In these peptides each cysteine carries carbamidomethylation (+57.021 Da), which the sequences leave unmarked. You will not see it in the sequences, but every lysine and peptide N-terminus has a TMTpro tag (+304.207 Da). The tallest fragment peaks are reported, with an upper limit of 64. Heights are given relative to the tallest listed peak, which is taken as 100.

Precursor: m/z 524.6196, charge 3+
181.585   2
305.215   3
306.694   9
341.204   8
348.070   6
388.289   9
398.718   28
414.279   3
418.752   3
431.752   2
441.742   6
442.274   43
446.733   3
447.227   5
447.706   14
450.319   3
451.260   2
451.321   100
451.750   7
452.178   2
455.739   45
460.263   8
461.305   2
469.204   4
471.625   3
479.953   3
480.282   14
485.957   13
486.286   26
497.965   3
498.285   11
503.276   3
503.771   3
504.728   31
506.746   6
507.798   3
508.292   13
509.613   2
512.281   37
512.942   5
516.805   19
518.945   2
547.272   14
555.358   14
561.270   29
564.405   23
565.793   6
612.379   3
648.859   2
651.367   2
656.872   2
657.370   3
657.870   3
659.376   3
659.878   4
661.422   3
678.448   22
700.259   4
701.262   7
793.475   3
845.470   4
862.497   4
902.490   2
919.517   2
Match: HIGS[+79.9663]DNLK
Reliability: 99%
Alternative assignments: n/a
Bonds covered: 7 of 7; Protein: CRAL/TRIO domain-containing protein, putative (PF3D7_0626400, C6KTA0)
Peak assignments: 451.321 y1 | 455.739 b6-H3PO4++ | 442.274 b1 | 512.281 b7-H3PO4++ | 504.728 b6++ | 561.270 b7++ | 398.718 b5-H3PO4++ | 564.405 y2 | 678.448 y3 | 516.805 y7-H3PO4++ | 555.358 b2 | 447.706 b5++ | 306.694 b3++ | 460.263 y6-H3PO4++ | 341.204 b4-H3PO4++ | 565.793 y7++ | 862.497 y5-H3PO4 | 612.379 b3 | 414.279 a1 | 661.422 y3-NH3 | 793.475 y4 | 305.215 whole tag | 431.752 y5-H3PO4++ | 518.945 p-NH3+++ | 919.517 y6-H3PO4

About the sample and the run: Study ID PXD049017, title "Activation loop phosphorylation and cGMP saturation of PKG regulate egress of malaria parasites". The material is from Plasmodium falciparum 3D7. Saponin-lysed schizonts, urea extraction, LysC/trypsin digestion, TMTpro 18-plex labelling, SMOAC (TiO2 and Fe-NTA) phosphopeptide enrichment, high-pH reversed-phase fractionation; nanoLC on 50 cm EASY-Spray column, Orbitrap DDA with HCD MS2 and SPS MS3. Sample conditions: strain: 3D7; material: schizonts; treatment: compound 2 for 2 h then washout for 15 min; extract: phosphopeptides (SMOAC TiO2 and Fe-NTA), high pH reversed-phase fraction; tmt mix: PKG-GFP control, pkg T695A and pkg T695E lines (rapamycin treated), 3 biological x 2 technical replicates; fraction: 4. Proteolysis: trypsin. MS/MS on Orbitrap Eclipse, fragmentation by CID.